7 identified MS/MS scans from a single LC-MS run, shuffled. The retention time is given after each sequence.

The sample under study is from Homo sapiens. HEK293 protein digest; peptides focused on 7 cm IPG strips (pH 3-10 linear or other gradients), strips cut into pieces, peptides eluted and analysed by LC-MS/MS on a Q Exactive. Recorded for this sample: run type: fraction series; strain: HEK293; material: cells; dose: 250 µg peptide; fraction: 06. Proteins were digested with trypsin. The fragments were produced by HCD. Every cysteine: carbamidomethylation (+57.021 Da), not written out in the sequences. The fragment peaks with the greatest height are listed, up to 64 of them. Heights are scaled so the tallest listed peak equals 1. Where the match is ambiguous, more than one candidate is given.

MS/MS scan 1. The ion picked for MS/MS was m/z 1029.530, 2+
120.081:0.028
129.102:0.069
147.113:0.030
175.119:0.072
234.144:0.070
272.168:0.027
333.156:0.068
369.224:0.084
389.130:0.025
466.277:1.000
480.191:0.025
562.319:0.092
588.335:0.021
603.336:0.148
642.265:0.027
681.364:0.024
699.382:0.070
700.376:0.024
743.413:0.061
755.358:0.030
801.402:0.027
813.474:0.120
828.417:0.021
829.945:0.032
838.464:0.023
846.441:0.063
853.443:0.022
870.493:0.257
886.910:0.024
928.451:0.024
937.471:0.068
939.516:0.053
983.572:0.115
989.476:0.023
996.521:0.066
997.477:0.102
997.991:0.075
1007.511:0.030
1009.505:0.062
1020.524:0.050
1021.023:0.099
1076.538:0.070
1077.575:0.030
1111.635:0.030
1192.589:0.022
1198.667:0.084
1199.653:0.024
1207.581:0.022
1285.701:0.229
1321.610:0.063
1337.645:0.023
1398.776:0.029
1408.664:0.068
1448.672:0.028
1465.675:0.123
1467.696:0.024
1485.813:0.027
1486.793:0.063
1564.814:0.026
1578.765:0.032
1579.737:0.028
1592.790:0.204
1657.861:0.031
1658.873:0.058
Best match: LASQ(+0.98)GDSISSQLGPIHPPPR [99%]
Marked peaks: 175.119 is y1, 272.168 is y2, 369.224 is y3, 389.130 is int SQ(+0.98)GD, 466.277 is y4, 603.336 is y5, 743.413 is y14 2+, 755.358 is b8-H2O, 813.474 is y7, 870.493 is y8, 937.471 is y18 2+, 983.572 is y9, 1020.524 is prec-H2O 2+, 1021.023 is prec-NH3 2+, 1111.635 is y10, 1198.667 is y11, 1285.701 is y12, 1398.776 is y13, 1485.813 is y14, 1592.790 is b16, 1657.861 is y16, 1658.873 is y16 iso1
Apparently also in the isolation window: FGQM(+15.99)LGSNMTEFHSQISK, charge 2, m/z 1029.47; its peaks: 147.113 is y1, 234.144 is y2, 333.156 is b3, 480.191 is b4, 562.319 is y5, 699.382 is y6, 846.441 is y7, 1076.538 is y9, 1207.581 is y10, 1321.610 is y11, 1465.675 is y13, 1578.765 is y14
tR = 100.3 min

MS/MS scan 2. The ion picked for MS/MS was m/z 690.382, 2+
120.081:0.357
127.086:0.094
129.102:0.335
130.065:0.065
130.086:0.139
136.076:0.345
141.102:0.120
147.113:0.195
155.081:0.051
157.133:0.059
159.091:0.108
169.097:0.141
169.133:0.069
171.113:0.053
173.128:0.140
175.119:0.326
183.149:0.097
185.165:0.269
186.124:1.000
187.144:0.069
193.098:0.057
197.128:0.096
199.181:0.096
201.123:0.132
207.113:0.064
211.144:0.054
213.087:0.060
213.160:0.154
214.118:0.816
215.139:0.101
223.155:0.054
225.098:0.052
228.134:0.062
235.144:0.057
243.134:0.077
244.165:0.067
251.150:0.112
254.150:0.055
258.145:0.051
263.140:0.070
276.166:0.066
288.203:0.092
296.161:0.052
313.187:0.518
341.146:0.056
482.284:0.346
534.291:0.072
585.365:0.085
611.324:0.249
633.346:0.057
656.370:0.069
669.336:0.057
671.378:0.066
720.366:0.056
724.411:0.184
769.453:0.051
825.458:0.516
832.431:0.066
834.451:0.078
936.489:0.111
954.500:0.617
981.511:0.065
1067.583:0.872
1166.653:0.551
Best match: NVVLQ(+0.98)TLEGHLR [99%]
Marked peaks: 175.119 is y1, 185.165 is int VL-CO, 186.124 is a2, 187.144 is int TL-CO, 197.128 is int TL-H2O, 213.160 is int VL, 214.118 is b2, 215.139 is int TL, 223.155 is int HL-CO, 243.134 is int LQ(+0.98), 251.150 is int HL, 288.203 is y2, 296.161 is b3-NH3, 313.187 is b3, 482.284 is y4, 534.291 is y9 2+, 611.324 is y5, 724.411 is y6, 825.458 is y7, 936.489 is y8-H2O, 954.500 is y8, 1067.583 is y9, 1166.653 is y10
tR = 133.5 min

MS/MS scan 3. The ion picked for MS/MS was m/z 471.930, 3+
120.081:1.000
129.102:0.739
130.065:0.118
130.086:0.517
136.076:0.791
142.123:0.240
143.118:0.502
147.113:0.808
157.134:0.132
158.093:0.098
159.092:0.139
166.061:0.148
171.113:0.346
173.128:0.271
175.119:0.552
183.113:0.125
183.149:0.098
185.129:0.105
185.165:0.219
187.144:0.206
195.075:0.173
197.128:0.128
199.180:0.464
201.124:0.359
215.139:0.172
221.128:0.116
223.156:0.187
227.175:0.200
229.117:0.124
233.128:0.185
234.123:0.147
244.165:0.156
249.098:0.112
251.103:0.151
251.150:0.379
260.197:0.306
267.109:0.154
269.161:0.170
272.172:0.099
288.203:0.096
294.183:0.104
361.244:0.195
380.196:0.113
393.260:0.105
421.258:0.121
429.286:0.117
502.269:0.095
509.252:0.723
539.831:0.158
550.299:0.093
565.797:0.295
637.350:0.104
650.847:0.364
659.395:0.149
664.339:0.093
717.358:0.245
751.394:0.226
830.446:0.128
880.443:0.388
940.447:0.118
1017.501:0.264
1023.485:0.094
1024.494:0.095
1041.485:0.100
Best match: IGILHENFQ(+0.98)TLK [90%]; else IGILHEN(+0.98)FQTLK [10%]
Same sequence; the site is what is uncertain.
Marked peaks, taking the likeliest candidate: 120.081 is immonium F, 129.102 is y1-H2O, 130.086 is y1-NH3, 143.118 is a2, 147.113 is y1, 171.113 is b2, 260.197 is y2, 361.244 is y3, 380.196 is int LHE, 421.258 is int GILH, 509.252 is y8 2+, 565.797 is y9 2+, 637.350 is y5, 650.847 is y11 2+, 751.394 is y6, 880.443 is y7, 1017.501 is y8
tR = 110.2 min

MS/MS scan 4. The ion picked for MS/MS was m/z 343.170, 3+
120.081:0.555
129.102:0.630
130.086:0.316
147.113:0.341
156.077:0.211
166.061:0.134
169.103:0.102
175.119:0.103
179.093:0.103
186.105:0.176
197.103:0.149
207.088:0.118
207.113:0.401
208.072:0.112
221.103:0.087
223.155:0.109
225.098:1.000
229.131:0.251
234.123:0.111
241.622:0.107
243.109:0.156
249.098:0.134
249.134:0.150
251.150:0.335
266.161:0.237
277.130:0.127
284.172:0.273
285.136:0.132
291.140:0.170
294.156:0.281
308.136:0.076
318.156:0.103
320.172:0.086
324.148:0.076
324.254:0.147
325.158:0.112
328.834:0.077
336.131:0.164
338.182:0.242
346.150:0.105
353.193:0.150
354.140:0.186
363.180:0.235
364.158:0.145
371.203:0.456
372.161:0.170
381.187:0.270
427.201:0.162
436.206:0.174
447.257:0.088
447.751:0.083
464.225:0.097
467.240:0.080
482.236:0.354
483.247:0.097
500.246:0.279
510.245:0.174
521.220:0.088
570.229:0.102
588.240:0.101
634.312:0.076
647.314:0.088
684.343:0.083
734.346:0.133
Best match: (+43.01)-LHSFESHK [99%]
Marked peaks: 120.081 is immonium F, 129.102 is a1, 130.086 is y1-NH3, 147.113 is y1, 186.105 is y3 2+, 197.103 is int HS-CO, 207.088 is int HS-H2O, 225.098 is int HS, 241.622 is y4-H2O 2+, 266.161 is a2, 284.172 is y2, 291.140 is y7 3+, 294.156 is b2, 336.131 is int ESH-H2O, 353.193 is a3, 354.140 is int ESH, 363.180 is b3-H2O, 371.203 is y3, 381.187 is b3, 427.201 is y7-H2O 2+, 436.206 is y7 2+, 482.236 is y4-H2O, 500.246 is y4, 510.245 is b4-H2O, 647.314 is y5, 734.346 is y6
tR = 47.6 min

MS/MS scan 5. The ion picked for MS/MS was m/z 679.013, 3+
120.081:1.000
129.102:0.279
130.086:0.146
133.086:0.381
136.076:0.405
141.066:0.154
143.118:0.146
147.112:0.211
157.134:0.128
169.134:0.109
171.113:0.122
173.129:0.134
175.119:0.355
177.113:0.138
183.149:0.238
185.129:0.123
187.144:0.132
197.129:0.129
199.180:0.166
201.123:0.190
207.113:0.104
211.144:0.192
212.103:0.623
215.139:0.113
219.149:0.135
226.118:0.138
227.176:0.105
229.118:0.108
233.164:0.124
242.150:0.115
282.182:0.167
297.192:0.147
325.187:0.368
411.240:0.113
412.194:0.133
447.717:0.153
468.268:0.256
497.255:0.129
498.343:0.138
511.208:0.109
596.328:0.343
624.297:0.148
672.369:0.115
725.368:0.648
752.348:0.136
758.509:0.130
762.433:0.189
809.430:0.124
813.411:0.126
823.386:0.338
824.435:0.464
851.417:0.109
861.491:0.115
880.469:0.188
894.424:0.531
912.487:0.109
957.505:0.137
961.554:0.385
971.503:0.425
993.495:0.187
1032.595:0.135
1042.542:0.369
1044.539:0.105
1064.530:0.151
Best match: (+43.01)-MAQHLQAAVAFVEQGHVR [99%]
Marked peaks: 120.081 is immonium F, 143.118 is int AV-CO, 171.113 is int AV, 175.119 is y1, 201.123 is int VE-CO, 229.118 is int VE, 242.150 is int LQ, 411.240 is y3, 412.194 is b7 2+, 447.717 is b8 2+, 468.268 is y4, 497.255 is b9 2+, 511.208 is b4, 596.328 is y5, 624.297 is b5, 725.368 is y6, 752.348 is b6, 823.386 is b7, 824.435 is y7, 894.424 is b8, 971.503 is y8, 993.495 is b9, 1042.542 is y9, 1064.530 is b10
tR = 185.9 min

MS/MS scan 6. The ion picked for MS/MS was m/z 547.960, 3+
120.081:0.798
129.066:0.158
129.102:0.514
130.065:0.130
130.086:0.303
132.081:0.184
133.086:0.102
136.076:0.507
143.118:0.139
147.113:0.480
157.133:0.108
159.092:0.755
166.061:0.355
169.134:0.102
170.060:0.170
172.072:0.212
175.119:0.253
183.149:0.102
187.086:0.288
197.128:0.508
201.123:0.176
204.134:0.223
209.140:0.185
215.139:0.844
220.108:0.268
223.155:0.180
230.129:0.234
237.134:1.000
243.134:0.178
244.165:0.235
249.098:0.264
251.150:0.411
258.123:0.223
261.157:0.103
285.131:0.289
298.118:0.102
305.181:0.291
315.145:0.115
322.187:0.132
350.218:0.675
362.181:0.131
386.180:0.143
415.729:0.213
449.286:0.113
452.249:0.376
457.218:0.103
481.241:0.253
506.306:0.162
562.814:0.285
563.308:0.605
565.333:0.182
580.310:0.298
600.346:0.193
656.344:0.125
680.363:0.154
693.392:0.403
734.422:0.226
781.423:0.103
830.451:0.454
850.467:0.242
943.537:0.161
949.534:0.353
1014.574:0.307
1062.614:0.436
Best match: EIAWQALHLVNGYK [99%]
Marked peaks: 129.102 is y1-H2O, 130.086 is y1-NH3, 136.076 is immonium Y, 147.113 is y1, 159.092 is immonium W, 215.139 is a2, 243.134 is b2, 322.187 is int ALH, 350.218 is int HLV, 386.180 is int AWQ, 415.729 is y7 2+, 457.218 is int AWQA, 481.241 is y4, 563.308 is y10-NH3 2+, 580.310 is y5, 656.344 is y11-NH3 2+, 693.392 is y6, 830.451 is y7, 943.537 is y8, 1014.574 is y9
tR = 141.2 min

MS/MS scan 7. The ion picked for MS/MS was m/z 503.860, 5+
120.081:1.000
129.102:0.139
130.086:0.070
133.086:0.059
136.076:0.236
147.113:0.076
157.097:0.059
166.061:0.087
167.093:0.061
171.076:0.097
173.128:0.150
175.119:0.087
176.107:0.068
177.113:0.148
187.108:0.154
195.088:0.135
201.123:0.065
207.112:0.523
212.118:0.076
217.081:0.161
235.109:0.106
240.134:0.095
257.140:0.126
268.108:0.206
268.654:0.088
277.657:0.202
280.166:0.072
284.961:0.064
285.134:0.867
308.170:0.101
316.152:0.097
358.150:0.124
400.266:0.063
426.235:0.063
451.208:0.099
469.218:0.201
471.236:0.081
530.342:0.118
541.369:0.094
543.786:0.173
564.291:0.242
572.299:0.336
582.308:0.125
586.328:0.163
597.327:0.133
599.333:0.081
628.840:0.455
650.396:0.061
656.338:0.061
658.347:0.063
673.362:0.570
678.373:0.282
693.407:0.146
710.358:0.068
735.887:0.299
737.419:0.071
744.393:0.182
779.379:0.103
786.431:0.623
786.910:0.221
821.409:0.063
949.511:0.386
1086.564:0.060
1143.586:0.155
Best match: FHPSIQSFTDVIGHYISGERPK [99%]
Marked peaks: 120.081 is immonium F, 129.102 is y1-H2O, 130.086 is y1-NH3, 136.076 is immonium Y, 147.113 is y1, 167.093 is int GH-CO, 173.128 is int SI-CO, 195.088 is int GH, 201.123 is int SI, 217.081 is int TD, 235.109 is b4 2+, 257.140 is a2, 285.134 is b2, 308.170 is int IGH, 316.152 is int TDV, 358.150 is int GHY, 400.266 is y3, 426.235 is int PSIQ, 451.208 is b4-H2O, 469.218 is b4, 471.236 is int IGHY, 543.786 is y9 2+, 564.291 is b5-H2O, 572.299 is y10 2+, 582.308 is b5, 586.328 is y5, 628.840 is y11 2+, 656.338 is y6-NH3, 673.362 is y6, 678.373 is y12 2+, 710.358 is b6, 735.887 is y13 2+, 744.393 is y20 3+, 779.379 is b7-H2O, 949.511 is y8, 1086.564 is y9, 1143.586 is y10
tR = 172.6 min